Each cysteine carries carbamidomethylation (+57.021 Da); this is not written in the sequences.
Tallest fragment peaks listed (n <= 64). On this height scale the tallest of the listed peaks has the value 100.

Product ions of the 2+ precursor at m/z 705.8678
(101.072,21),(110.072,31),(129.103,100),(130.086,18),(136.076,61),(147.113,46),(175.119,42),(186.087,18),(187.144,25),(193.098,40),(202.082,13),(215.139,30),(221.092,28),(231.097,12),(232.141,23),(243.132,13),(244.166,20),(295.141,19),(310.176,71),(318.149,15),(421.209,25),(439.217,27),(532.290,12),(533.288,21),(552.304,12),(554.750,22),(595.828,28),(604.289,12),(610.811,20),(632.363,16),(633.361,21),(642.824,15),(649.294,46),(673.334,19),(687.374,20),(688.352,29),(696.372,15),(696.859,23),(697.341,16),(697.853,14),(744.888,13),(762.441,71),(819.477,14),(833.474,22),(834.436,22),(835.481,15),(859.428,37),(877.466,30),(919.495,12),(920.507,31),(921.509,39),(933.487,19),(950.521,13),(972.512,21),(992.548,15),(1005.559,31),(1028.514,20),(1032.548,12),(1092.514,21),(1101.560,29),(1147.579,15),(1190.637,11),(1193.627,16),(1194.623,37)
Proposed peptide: GYGQKDPLIEYK - likely, 65%; alternatively GYGQKDPLLEYK - long shot, 35%
Mass alone cannot separate the I and L versions.
Neutral mass: 1409.721 Da
Interpreted peaks (top candidate):
| m/z | ion |
|---|---|
| 101.072 | imm. Q |
| 129.103 | y1-H2O |
| 130.086 | y1-NH3 |
| 136.076 | imm. Y |
| 147.113 | y1 |
| 186.087 | internal GQ |
| 193.098 | a2 |
| 215.139 | internal IE-CO |
| 221.092 | b2 |
| 243.132 | internal IE |
| 310.176 | y2 |
| 421.209 | y3-H2O |
| 439.217 | y3 |
| 552.304 | y4 |
| 595.828 | y10(2+) |
| 649.294 | b6 |
| 696.859 | precursor-H2O(2+) |
| 762.441 | y6 |
| 859.428 | b8 |
| 877.466 | y7 |
| 972.512 | b9 |
| 1005.559 | y8 |
| 1101.560 | b10 |
| 1190.637 | y10 |

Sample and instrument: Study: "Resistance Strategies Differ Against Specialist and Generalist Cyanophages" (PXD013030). Conditions of this sample: organism: Synechococcus; treatment: cyanophage infection. Enzymatic digestion was performed using trypsin. MS instrument: Q Exactive | fragmentation: HCD.